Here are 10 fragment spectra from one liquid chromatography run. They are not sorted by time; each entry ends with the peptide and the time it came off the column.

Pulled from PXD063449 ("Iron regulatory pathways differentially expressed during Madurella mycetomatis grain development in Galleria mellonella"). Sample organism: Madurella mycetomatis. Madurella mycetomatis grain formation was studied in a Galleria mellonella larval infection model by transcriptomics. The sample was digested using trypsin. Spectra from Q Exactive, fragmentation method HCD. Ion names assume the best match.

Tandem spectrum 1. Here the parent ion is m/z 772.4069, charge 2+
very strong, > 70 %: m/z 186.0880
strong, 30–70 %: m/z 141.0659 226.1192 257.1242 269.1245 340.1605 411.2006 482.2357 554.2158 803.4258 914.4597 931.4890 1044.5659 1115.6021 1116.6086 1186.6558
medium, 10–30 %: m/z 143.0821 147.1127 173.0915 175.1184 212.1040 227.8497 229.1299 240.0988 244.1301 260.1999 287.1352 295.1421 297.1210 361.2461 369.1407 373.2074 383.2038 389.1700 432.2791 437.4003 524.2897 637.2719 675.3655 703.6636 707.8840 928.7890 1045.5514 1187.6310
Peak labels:
147.1127 y1 +K
260.1999 y2 +L
361.2461 y3 +T
432.2791 y4 +A
675.3655 y6 +EN
803.4258 y7 +Q
931.4890 y8 +Q
1044.5659 y9 +L
1115.6021 y10 +A
1186.6558 y11 +A
186.0880 b3 +GGA
257.1242 b4 +A
914.4597 y8-NH3
340.1605 b5-H2O
411.2006 b6-H2O
482.2357 b7-H2O
229.1299 a4
143.0821 internal AA
173.0915 internal AT
226.1192 internal AAT-H2O
244.1301 internal AAT
269.1245 internal NAT-H2O
287.1352 internal NAT
1116.6086 y10 iso1
Top hit: GGAATAALQQENATLK, confident
Retention time: 27.7 min

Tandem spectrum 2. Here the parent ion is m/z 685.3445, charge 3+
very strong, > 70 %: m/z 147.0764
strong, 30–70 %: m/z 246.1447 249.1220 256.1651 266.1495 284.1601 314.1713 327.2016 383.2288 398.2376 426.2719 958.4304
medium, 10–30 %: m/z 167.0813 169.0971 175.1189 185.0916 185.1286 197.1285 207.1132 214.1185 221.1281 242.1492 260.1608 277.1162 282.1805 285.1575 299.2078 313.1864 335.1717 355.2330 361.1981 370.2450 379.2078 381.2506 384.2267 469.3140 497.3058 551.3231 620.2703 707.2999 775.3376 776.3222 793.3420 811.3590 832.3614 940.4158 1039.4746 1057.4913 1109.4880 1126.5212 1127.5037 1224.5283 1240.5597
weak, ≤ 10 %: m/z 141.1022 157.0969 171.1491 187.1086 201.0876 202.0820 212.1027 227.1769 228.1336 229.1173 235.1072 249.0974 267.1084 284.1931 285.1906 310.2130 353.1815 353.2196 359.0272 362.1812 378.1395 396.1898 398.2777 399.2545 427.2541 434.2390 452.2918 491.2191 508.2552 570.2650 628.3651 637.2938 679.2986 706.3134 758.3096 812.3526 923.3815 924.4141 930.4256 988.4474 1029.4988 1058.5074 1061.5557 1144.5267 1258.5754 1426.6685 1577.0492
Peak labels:
147.0764 y1 +Q
246.1447 y2 +V
628.3651 y6
242.1492 b2 +QL
379.2078 b3 +H
508.2552 b4 +E
637.2938 b5 +E
811.3590 b7 +SS
958.4304 b8 +F
1057.4913 b9 +V
1144.5267 b10 +S
1258.5754 b11 +N
1426.6685 b13 +PA
228.1336 y2-H2O
229.1173 y2-NH3
327.2016 y3-H2O
426.2719 y4-H2O
427.2541 y4-NH3
361.1981 b3-H2O
362.1812 b3-NH3
491.2191 b4-NH3
620.2703 b5-NH3
706.3134 b6-H2O
707.2999 b6-NH3
793.3420 b7-H2O
940.4158 b8-H2O
1039.4746 b9-H2O
1126.5212 b10-H2O
1127.5037 b10-NH3
1240.5597 b11-H2O
930.4256 a8
1029.4988 a9
266.1495 internal PAP
284.1601 internal PSV
353.1815 internal PAPS
383.2288 internal PSVV
Top hit: QLHEESSFVSNPAPSVVVQ, confident
Retention time: 47.6 min

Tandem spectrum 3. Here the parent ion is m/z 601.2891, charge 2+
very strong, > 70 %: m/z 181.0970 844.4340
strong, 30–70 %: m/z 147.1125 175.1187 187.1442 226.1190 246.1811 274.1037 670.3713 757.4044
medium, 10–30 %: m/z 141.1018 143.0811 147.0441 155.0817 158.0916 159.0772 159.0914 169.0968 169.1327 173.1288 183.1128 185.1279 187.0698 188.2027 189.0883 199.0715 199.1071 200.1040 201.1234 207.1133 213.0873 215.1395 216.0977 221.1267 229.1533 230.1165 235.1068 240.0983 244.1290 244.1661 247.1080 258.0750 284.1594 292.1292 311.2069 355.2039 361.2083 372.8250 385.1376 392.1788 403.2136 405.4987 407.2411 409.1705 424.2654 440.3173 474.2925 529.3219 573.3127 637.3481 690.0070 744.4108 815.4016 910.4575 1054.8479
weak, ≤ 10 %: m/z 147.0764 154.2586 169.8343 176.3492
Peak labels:
147.1125 y1 +K
246.1811 y2 +V
361.2083 y3 +D
474.2925 y4 +L
910.4575 y8
292.1292 b2 +YQ
229.1533 y2-NH3
Top hit: YQSDAYLDVK, confident
Retention time: 30.2 min

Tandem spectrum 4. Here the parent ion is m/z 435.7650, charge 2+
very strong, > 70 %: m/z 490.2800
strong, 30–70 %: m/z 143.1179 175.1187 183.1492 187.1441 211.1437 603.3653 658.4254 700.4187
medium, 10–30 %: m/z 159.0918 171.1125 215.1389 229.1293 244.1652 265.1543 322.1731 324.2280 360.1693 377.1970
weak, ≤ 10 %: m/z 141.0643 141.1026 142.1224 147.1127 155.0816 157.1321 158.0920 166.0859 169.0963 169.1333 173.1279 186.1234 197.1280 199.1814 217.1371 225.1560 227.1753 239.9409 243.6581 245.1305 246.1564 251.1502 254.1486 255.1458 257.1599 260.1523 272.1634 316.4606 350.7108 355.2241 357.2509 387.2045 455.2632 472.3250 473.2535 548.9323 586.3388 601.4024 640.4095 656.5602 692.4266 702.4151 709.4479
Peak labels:
175.1187 y1 +R
246.1564 y2 +A
377.1970 y3 +M
490.2800 y4 +L
603.3653 y5 +L
700.4187 y6 +P
350.7108 y6 2+
171.1125 b2 +AV
158.0920 y1-NH3
229.1293 y2-NH3
360.1693 y3-NH3
473.2535 y4-NH3
586.3388 y5-NH3
143.1179 a2
169.1333 internal VP-CO
183.1492 internal PL-CO
197.1280 internal VP
199.1814 internal LL-CO
211.1437 internal PL
217.1371 internal LM-CO
227.1753 internal LL
245.1305 internal LM
324.2280 internal PLL
Top hit: AVPLLMAR, confident
Retention time: 41.1 min

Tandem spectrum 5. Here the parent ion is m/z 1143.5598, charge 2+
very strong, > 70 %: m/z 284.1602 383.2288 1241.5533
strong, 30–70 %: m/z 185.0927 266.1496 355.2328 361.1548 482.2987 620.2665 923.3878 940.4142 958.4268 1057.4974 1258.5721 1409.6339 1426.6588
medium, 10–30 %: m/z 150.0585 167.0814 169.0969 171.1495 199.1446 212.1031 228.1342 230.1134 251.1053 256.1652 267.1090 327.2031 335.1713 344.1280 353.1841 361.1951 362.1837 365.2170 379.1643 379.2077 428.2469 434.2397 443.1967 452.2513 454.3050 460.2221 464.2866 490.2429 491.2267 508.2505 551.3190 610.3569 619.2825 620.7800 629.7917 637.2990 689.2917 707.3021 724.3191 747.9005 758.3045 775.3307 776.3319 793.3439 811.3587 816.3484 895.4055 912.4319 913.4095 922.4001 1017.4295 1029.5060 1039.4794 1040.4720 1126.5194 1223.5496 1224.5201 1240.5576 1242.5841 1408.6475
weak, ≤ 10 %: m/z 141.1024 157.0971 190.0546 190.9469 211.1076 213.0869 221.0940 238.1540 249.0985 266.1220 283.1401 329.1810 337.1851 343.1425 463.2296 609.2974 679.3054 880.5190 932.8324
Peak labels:
150.0585 y1 +M
251.1053 y2 +T
379.1643 y3 +Q
379.2077 b3 +QLH
508.2505 b4 +E
637.2990 b5 +E
724.3191 b6 +S
811.3587 b7 +S
958.4268 b8 +F
1057.4974 b9 +V
1258.5721 b11 +SN
629.7917 b11 2+
1426.6588 b13 +PA
361.1548 y3-H2O
460.2221 y4-H2O
361.1951 b3-H2O
362.1837 b3-NH3
490.2429 b4-H2O
491.2267 b4-NH3
619.2825 b5-H2O
620.2665 b5-NH3
707.3021 b6-NH3
793.3439 b7-H2O
940.4142 b8-H2O
1039.4794 b9-H2O
1040.4720 b9-NH3
1126.5194 b10-H2O
1240.5576 b11-H2O
1241.5533 b11-NH3
620.7800 b11-H2O 2+
1408.6475 b13-H2O
1409.6339 b13-NH3
609.2974 a5
1029.5060 a9
141.1024 internal PA-CO
157.0971 internal PS-CO
167.0814 internal PS-H2O
169.0969 internal PA
171.1495 internal VV-CO
185.0927 internal PS
199.1446 internal VV
212.1031 internal NP
228.1342 internal VQ
230.1134 internal QT
249.0985 internal HE-H2O
266.1496 internal PAP
267.1090 internal HE
283.1401 internal NPA
284.1602 internal PSV
327.2031 internal VVQ
329.1810 internal VQT
353.1841 internal PAPS
383.2288 internal PSVV
428.2469 internal VVQT
452.2513 internal PAPSV
482.2987 internal PSVVV
551.3190 internal PAPSVV
610.3569 internal PSVVVQ
Top hit: QLHEESSFVSNPAPSVVVQTM, confident
Retention time: 58.6 min

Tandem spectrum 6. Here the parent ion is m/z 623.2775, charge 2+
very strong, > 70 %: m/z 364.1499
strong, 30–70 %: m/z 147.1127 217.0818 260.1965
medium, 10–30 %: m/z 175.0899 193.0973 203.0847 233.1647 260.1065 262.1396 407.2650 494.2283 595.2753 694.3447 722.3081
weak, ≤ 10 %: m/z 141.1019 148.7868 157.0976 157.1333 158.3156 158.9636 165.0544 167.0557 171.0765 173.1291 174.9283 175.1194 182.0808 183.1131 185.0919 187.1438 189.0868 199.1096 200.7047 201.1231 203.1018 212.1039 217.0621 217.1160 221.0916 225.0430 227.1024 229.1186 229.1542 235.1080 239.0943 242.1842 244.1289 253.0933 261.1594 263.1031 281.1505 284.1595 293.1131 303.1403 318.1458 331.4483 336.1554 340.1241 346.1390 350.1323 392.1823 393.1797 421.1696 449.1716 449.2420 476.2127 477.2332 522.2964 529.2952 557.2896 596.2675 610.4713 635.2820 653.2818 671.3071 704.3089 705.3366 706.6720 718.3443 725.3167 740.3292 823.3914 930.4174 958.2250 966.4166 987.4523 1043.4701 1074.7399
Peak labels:
147.1127 y1 +K
262.1396 y2 +D
393.1797 y3 +M
494.2283 y4 +T
595.2753 y5 +T
694.3447 y6 +V
823.3914 y7 +E
1043.4701 y9 +GY
203.0847 b2 +MA
260.1065 b3 +G
244.1289 y2-H2O
476.2127 y4-H2O
175.0899 a2
350.1323 internal GYE
392.1823 internal YEV
421.1696 internal AGYE
449.1716 internal TTMD
Top hit: MAGYEVTTMDK, confident
Retention time: 29.1 min

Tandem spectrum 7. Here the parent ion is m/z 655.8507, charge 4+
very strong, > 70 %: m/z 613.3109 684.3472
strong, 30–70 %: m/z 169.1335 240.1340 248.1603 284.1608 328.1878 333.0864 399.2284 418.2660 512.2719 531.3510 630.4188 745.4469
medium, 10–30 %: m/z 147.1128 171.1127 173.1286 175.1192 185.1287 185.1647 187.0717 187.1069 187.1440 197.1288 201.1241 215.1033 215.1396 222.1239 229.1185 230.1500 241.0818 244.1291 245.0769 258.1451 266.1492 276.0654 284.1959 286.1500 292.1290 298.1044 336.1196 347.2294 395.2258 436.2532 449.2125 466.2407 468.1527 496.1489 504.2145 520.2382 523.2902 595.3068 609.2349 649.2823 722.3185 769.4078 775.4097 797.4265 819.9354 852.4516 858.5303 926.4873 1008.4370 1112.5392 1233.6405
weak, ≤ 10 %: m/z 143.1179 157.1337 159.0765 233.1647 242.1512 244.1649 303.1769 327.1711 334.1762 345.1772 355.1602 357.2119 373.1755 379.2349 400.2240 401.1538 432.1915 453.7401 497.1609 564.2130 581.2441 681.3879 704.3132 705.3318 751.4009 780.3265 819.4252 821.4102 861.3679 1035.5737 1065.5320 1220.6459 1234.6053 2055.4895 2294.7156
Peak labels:
147.1128 y1 +K
248.1603 y2 +T
347.2294 y3 +V
418.2660 y4 +A
531.3510 y5 +I
630.4188 y6 +V
745.4469 y7 +D
858.5303 y8 +I
1233.6405 y11 +DEM
819.4252 y14 2+ +FEK
926.4873 y16 2+ +TI
258.1451 b2 +EK
769.4078 b7
201.1241 y4-NH3 2+
240.1340 b2-H2O
436.2532 b4-H2O
523.2902 b5-H2O
751.4009 b7-H2O
852.4516 b8-H2O
230.1500 a2
266.1492 internal PVS-H2O
284.1608 internal PVS
284.1959 internal VIA
328.1878 internal IDV
504.2145 internal KDEM
512.2719 internal PVSID
520.2382 internal FEKD
Top hit: EKPVSIDTIFEKDEMIDVIAVTK, confident
Retention time: 71.3 min

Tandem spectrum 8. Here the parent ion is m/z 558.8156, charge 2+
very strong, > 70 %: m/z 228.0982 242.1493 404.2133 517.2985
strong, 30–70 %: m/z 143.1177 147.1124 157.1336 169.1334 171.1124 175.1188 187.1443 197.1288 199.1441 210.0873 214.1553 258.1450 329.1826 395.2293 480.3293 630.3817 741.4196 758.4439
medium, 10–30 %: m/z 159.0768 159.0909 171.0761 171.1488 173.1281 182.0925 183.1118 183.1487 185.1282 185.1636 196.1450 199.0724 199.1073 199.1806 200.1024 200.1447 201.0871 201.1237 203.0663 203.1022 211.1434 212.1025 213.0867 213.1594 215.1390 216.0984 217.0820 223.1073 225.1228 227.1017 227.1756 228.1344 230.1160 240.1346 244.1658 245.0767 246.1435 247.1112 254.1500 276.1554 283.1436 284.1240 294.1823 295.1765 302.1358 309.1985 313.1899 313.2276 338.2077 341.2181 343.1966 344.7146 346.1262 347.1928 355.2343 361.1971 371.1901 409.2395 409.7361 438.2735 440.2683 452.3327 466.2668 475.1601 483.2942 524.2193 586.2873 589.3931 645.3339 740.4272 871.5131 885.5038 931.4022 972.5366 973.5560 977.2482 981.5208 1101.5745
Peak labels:
147.1124 y1 +K
276.1554 y2 +E
347.1928 y3 +A
404.2133 y4 +G
517.2985 y5 +L
630.3817 y6 +I
758.4439 y7 +Q
258.1450 y2-H2O
329.1826 y3-H2O
740.4272 y7-H2O
741.4196 y7-NH3
228.0982 b3-H2O
242.1493 internal LGA
343.1966 internal TIQ
355.2343 internal IQI
371.1901 internal LGAE
Top hit: GSTIQILGAEK, confident
Retention time: 34.1 min

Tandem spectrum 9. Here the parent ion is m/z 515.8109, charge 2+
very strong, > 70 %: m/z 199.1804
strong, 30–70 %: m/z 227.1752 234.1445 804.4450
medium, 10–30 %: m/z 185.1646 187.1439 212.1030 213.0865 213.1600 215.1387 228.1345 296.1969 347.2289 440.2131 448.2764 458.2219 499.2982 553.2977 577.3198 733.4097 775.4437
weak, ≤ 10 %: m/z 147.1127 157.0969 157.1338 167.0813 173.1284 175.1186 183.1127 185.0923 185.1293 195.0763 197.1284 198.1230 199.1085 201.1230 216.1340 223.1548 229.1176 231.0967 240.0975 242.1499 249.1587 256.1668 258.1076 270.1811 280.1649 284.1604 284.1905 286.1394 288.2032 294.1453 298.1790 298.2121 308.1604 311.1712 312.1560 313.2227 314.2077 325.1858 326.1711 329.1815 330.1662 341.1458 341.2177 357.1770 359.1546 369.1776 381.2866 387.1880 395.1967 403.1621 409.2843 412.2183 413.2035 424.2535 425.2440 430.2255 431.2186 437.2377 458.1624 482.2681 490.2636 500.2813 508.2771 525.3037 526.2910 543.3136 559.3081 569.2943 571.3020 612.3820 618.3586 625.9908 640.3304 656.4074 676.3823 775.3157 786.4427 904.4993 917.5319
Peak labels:
147.1127 y1 +K
234.1445 y2 +S
347.2289 y3 +L
448.2764 y4 +T
577.3198 y5 +E
676.3823 y6 +V
733.4097 y7 +G
804.4450 y8 +A
917.5319 y9 +L
227.1752 b2 +LL
298.2121 b3 +A
216.1340 y2-H2O
559.3081 y5-H2O
786.4427 y8-H2O
199.1804 a2
157.0969 internal GV
157.1338 internal LA-CO
173.1284 internal LS-CO
183.1127 internal LS-H2O
185.1293 internal LA
187.1439 internal TL-CO
197.1284 internal TL-H2O
201.1230 internal LS
213.0865 internal ET-H2O
215.1387 internal TL
228.1345 internal AGV
229.1176 internal VE
231.0967 internal ET
242.1499 internal LAG
286.1394 internal GVE
312.1560 internal VET-H2O
330.1662 internal VET
341.2177 internal LAGV
357.1770 internal AGVE
387.1880 internal GVET
Top hit: LLAGVETLSK, confident
Retention time: 35.8 min

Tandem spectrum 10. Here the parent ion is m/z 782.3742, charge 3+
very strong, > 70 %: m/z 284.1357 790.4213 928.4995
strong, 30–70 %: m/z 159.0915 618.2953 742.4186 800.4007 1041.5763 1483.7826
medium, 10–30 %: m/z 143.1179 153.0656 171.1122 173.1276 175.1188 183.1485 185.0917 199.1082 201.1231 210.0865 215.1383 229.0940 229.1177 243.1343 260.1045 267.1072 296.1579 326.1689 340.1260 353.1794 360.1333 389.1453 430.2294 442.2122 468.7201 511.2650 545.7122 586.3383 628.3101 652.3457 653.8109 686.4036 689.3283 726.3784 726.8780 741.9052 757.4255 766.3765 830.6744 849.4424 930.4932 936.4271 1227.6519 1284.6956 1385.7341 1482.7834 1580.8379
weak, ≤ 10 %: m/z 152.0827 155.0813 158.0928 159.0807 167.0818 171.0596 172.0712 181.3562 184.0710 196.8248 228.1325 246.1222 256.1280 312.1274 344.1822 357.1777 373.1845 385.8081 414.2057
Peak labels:
430.2294 y4
586.3383 y5 +R
742.4186 y7 +GV
928.4995 y8 +W
1041.5763 y9 +L
1227.6519 y10 +W
1284.6956 y11 +G
1385.7341 y12 +T
1482.7834 y13 +P
741.9052 y13 2+
790.4213 y14 2+ +P
172.0712 b3 +GGG
229.0940 b4 +G
360.1333 b5 +M
256.1280 internal PTG
296.1579 internal PPT
353.1794 internal PPTG
652.3457 internal PPTGWL
159.0915 immonium W
1483.7826 y13 iso1
Top hit: GGGGMQYDPPTGWLWGVRPGEK, confident
Retention time: 63.4 min